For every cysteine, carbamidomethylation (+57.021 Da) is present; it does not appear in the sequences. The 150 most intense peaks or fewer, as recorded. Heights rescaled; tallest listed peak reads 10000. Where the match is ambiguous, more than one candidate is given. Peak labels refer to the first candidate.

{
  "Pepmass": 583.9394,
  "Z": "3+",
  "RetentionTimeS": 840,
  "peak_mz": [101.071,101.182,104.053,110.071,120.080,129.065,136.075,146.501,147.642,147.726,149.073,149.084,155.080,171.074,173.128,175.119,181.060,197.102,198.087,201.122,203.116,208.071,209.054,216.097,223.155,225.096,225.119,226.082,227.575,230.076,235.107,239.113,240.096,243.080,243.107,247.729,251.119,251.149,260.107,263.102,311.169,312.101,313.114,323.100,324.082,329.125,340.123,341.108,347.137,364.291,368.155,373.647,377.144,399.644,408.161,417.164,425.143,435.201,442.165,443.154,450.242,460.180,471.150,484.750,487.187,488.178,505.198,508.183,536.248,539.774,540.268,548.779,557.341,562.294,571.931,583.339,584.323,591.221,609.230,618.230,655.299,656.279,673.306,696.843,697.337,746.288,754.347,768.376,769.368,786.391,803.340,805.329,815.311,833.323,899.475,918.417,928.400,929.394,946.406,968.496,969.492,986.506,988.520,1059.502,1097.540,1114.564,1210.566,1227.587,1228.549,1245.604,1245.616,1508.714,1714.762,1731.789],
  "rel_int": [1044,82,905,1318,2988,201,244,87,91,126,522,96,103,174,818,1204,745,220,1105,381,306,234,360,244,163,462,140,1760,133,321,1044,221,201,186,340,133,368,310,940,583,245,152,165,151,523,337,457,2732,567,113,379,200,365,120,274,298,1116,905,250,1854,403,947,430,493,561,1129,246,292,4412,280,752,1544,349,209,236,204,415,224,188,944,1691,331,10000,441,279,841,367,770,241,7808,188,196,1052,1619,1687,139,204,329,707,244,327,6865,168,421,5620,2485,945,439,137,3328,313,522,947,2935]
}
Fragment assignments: 175.12 [y_1 +R]; 435.20 [y_3 +ME]; 536.25 [y_4 +T]; 673.31 [y_5 +H]; 786.39 [y_6 +L]; 899.48 [y_7 +I]; 450.24 [y_7++]; 986.51 [y_8 +S]; 1114.56 [y_9 +Q]; 1245.60 [y_10 +M]; 696.84 [y_11++ +F]; 754.35 [y_12++ +D]; 243.11 [b_2 +QN]; 505.20 [b_4 +DF]; 655.30 [y_5-H2O]; 656.28 [y_5-NH3]; 768.38 [y_6-H2O]; 769.37 [y_6-NH3]; 968.50 [y_8-H2O]; 484.75 [y_8-H2O++]; 1097.54 [y_9-NH3]; 548.78 [y_9-H2O++]; 1227.59 [y_10-H2O]; 225.10 [b_2-H2O]; 226.08 [b_2-NH3]; 340.12 [b_3-H2O]; 341.11 [b_3-NH3]; 487.19 [b_4-H2O]; 488.18 [b_4-NH3]; 618.23 [b_5-H2O]; 746.29 [b_6-H2O]; 833.32 [b_7-H2O]; 946.41 [b_8-H2O]; 101.07 [a_1]; 173.13 [internal SI-CO]; 198.09 [internal QS-H2O]; 201.12 [internal SI]; 216.10 [internal QS]; 223.16 [internal LH-CO]; 230.08 [internal ND]; 235.11 [internal DF-CO]; 239.11 [internal HT]; 251.15 [internal LH]; 260.11 [internal MQ]; 263.10 [internal DF]; 329.13 [internal MQS-H2O]; 347.14 [internal MQS]; 377.14 [internal NDF]; 508.18 [internal NDFM]; 104.05 [immonium M]; 110.07 [immonium H]; 120.08 [immonium F]
Peptide call: QNDFMQSILHTMER
Certainty: very high
Formula: C73H116N22O24S2; Monoisotopic mass: 1748.7974 Da; Explained intensity: 76%; Residues the ladder does not order: Q1-N2, M12-E13

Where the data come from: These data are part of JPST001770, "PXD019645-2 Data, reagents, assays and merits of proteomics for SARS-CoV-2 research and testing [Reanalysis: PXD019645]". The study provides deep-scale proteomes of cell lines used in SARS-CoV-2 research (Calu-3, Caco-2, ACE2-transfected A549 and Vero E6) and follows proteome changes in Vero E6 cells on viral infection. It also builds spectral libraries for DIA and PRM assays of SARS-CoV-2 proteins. Digestion enzyme: trypsin. The experiment used Orbitrap Fusion Lumos as its mass spectrometer.